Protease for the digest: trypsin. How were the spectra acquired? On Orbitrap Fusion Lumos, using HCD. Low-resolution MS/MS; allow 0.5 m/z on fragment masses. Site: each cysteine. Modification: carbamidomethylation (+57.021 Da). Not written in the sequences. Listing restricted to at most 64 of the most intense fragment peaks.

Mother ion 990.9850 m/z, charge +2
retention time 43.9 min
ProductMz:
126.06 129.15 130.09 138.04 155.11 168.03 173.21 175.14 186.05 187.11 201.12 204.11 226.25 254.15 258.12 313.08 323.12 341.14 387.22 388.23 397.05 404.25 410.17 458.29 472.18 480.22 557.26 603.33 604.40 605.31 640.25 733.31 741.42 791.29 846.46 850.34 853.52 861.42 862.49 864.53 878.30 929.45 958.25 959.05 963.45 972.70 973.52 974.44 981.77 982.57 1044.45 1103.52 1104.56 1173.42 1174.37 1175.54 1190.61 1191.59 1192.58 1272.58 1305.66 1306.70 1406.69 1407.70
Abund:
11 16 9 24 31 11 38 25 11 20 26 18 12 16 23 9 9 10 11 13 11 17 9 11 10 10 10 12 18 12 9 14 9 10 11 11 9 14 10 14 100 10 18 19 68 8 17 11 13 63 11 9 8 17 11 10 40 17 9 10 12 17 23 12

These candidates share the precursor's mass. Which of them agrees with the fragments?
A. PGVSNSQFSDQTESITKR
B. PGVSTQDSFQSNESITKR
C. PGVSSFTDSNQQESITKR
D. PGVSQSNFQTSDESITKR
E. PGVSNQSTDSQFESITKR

C
Totals of matched b and y ions: 8 for A, 9 for B, 15 for C, 8 for D and 10 for E.

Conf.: confident
Peak annotations: 155.11 b2 | 175.14 y1 | 226.25 a3 | 254.15 b3 | 323.12 b4-18 | 341.14 b4 | 387.22 y3-17 | 404.25 y3 | 410.17 b5-18 | 557.26 b6-18 | 604.40 y5 | 733.31 y6 | 791.29 b8 | 861.42 y7 | 862.49 y7 isotope | 864.53 y15^2+ | 878.30 b9 | 1103.52 y9 | 1190.61 y10 | 1191.59 y10 isotope | 1305.66 y11 | 1406.69 y12 | 1407.70 y12 isotope